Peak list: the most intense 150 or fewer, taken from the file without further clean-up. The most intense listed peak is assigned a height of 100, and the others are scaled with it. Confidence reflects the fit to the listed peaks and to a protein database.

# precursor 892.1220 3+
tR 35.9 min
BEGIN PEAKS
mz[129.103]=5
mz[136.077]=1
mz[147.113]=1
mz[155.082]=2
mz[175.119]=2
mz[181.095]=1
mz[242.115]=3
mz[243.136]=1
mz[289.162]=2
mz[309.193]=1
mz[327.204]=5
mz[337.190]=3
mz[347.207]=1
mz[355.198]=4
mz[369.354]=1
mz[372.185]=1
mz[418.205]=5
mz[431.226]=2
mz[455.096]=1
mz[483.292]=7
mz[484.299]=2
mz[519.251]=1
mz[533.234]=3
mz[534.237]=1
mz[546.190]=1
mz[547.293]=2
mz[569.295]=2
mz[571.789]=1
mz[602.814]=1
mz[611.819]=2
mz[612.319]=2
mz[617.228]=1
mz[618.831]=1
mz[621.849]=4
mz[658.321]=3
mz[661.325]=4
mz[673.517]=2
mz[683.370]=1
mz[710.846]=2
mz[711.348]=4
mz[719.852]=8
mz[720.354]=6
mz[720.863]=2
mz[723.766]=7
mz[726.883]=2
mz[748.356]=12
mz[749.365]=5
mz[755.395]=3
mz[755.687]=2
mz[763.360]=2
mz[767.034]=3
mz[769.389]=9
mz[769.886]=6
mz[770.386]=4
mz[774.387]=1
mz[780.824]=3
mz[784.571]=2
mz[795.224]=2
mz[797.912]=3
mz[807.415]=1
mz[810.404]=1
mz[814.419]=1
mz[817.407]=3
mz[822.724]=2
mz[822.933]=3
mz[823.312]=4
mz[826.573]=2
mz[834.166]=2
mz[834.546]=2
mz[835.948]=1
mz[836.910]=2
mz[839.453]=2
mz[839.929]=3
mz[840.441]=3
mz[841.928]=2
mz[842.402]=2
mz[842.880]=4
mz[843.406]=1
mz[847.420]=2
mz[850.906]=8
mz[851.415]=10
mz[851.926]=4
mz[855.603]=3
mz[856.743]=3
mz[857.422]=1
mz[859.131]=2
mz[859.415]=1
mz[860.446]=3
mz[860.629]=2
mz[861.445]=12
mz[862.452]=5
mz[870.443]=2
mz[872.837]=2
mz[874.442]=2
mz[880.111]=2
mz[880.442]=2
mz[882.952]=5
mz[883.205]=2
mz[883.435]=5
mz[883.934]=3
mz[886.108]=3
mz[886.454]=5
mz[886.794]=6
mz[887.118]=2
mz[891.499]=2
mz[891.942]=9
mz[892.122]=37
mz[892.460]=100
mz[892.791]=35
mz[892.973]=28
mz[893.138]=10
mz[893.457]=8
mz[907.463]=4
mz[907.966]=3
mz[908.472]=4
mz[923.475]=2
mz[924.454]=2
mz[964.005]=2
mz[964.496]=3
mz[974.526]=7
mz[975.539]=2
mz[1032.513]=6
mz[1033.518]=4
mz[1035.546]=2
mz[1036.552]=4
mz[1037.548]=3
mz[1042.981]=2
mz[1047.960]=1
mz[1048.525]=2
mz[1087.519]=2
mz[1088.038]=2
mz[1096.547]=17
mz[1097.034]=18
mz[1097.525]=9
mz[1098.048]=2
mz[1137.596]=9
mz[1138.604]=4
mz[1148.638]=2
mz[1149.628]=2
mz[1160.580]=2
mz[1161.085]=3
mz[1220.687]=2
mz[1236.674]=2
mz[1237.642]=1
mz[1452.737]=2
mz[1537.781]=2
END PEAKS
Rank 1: PGSIKPHTQFESEVYILSKDEGGR
Confidence: 99%
Could also be: -
Molecular formula: C118H184N32O39; Monoisotopic mass: 2673.3398 Da; Error: +1.6 ppm; Bond coverage: 16 of 23; Neutral mass: 2673.344 Da; Order not fixed by the main ion series: P1-G2, P6-F10, S12-E13
Identified fragments: 136.077 [Imm-Y], 155.082 [b2], 175.119 [y1], 242.115 [b3], 289.162 [y3], 327.204 [a4], 337.190 [b4-H2O], 355.198 [b4], 418.205 [y4], 431.226 [y8++], 483.292 [b5], 484.299 [b5 13C], 533.234 [y5], 534.237 [y5 13C], 547.293 [b10++], 569.295 [y10++], 602.814 [b11-H2O++], 611.819 [b11++], 612.319 [b11++ 13C], 618.831 [y11++], 661.325 [y6], 710.846 [b13-H2O++], 711.348 [b13-NH3++], 719.852 [b13++], 720.354 [b13++ 13C], 726.883 [y13++], 748.356 [y7], 749.365 [y7 13C], 769.389 [b14++], 769.886 [b14++ 13C], 770.386 [b14++ 13C2], 841.928 [b15-H2O++], 842.402 [b15-NH3++], 850.906 [b15++], 851.415 [b15++ 13C], 861.445 [y8], 862.452 [y8 13C], 886.108 [parent-H2O+++], 886.454 [parent-NH3+++], 886.794 [parent-NH3+++ 13C], 892.122 [parent+++], 892.460 [parent+++ 13C], 892.791 [parent+++ 13C2], 907.463 [b16++], 907.966 [b16++ 13C], 908.472 [b16++ 13C2], 964.005 [b17++], 974.526 [y9], 1087.519 [y19-H2O++], 1088.038 [y19-NH3++], 1096.547 [y19++], 1137.596 [y10], 1138.604 [y10 13C], 1160.580 [y20++], 1161.085 [y20++ 13C], 1236.674 [y11], 1452.737 [y13], 1537.781 [b14]

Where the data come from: Proteins were proteolysed with trypsin. The mass spectrometer used was LTQ Orbitrap Elite, with HCD as the fragmentation method.